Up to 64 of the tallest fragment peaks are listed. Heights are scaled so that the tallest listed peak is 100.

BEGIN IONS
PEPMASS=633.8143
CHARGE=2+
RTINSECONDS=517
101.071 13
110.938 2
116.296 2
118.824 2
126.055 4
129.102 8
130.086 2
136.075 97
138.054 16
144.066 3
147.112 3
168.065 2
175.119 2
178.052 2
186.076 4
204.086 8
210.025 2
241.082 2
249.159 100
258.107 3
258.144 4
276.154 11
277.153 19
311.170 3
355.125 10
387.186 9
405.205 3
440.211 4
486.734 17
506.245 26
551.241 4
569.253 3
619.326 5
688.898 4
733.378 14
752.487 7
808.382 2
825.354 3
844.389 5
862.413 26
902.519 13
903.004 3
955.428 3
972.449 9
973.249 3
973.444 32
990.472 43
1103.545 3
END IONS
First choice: YIQENLTEEK (0.99)
Mods: none
Chemical formula: C55H87N13O21
Mass error: +0.1 ppm
Intensity explained: 73%
Bonds covered: 8 of 9
Organism: Dictyostelium discoideum
Measured neutral mass: 1265.614 Da
Order not shown by the fragments: T7-E8
Fragment matches: 101.07 [Imm-Q] | 129.10 [y1-H2O] | 130.09 [y1-NH3] | 136.08 [Imm-Y] | 147.11 [y1] | 249.16 [a2] | 258.11 [QE internal] | 258.14 [y2-H2O] | 276.15 [y2] | 277.15 [b2] | 387.19 [y3-H2O] | 486.73 [y8-H2O^2+] | 506.25 [y4] | 619.33 [y5] | 733.38 [y6] | 862.41 [y7] | 972.45 [y8-H2O] | 990.47 [y8] | 1103.55 [y9]

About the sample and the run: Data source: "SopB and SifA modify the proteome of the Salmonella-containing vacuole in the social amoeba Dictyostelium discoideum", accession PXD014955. Species listed for the study: Dictyostelium discoideum and Salmonella enterica subsp. enterica serovar Typhimurium str. 14028S. Conditions of this sample: fraction: gel slice 2. The digesting enzyme was trypsin. Peptides were fragmented with HCD and the spectra were recorded on Q Exactive.